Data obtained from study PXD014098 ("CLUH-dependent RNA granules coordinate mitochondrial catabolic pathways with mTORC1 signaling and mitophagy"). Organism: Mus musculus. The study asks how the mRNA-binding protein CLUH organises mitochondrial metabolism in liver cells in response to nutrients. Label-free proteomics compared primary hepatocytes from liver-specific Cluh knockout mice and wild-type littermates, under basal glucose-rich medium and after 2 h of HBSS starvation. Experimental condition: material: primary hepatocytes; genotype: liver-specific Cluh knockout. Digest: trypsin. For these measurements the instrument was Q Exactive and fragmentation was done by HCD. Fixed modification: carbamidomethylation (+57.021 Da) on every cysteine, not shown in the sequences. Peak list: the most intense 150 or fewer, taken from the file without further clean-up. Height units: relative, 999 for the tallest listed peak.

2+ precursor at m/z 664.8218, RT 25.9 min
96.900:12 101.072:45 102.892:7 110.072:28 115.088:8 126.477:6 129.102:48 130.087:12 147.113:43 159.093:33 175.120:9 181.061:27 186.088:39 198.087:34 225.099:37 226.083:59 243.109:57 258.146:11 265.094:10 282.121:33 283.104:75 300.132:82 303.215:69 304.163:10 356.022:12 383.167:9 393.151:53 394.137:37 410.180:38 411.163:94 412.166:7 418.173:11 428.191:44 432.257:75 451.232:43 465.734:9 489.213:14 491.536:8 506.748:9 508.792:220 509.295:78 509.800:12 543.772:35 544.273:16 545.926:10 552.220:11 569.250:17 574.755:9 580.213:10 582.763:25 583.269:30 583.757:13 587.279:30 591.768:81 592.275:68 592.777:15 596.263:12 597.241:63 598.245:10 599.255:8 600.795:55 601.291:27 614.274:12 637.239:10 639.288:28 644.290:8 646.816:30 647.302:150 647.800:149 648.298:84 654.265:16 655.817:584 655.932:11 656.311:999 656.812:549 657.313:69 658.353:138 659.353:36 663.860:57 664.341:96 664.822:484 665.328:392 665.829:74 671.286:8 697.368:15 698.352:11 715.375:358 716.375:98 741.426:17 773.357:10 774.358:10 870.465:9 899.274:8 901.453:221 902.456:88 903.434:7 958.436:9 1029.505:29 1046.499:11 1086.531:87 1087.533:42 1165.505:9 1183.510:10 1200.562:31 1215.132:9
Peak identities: 101.07 a1+, 129.10 y1-H2O+, 130.09 y1-NH3+, 147.11 y1+, 159.09 imm W, 186.09 internal GQ, 225.10 b2-H2O+, 226.08 b2-NH3+, 243.11 b2+, 282.12 b3-H2O+, 283.10 b3-NH3+, 300.13 b3+, 303.22 y2+, 410.18 b4-H2O+, 411.16 b4-NH3+, 412.17 b4-NH3+ M+1, 428.19 b4+, 432.26 y3+, 451.23 y7++, 506.75 y8-NH3++, 543.77 y9++, 544.27 y9++ M+1, 582.76 b10-H2O++, 583.27 b10-H2O++ M+1, 591.77 b10++, 592.28 b10++ M+1, 592.78 b10++ M+2, 596.26 b5-H2O+, 597.24 b5-NH3+, 598.25 b5-NH3+ M+1, 600.80 y10++, 614.27 b5+, 654.27 b6-NH3+, 655.82 precursor-H2O++, 656.31 precursor-NH3++, 656.81 precursor-NH3++ M+1, 657.31 precursor-NH3++ M+2, 658.35 y5+, 659.35 y5+ M+1, 664.82 precursor++, 665.33 precursor++ M+1, 665.83 precursor++ M+2, 671.29 b6+, 697.37 y6-H2O+, 698.35 y6-NH3+, 715.38 y6+, 716.38 y6+ M+1, 901.45 y7+, 902.46 y7+ M+1, 1029.51 y8+, 1086.53 y9+, 1087.53 y9+ M+1, 1165.51 b10-NH3+
Proposed peptides:
  QNGQWGPEERK - confident
Modifications: none | Chemical formula: C56H85N19O19 | Monoisotopic mass: 1327.6269 Da | Matched intensity: 79% | Backbone bonds with an ion: 9 of 10 | Protein match: Galectin-9 (Lgals9, O08573) | Residues: 77-87 | Order not fixed by the main ion series: P7-E8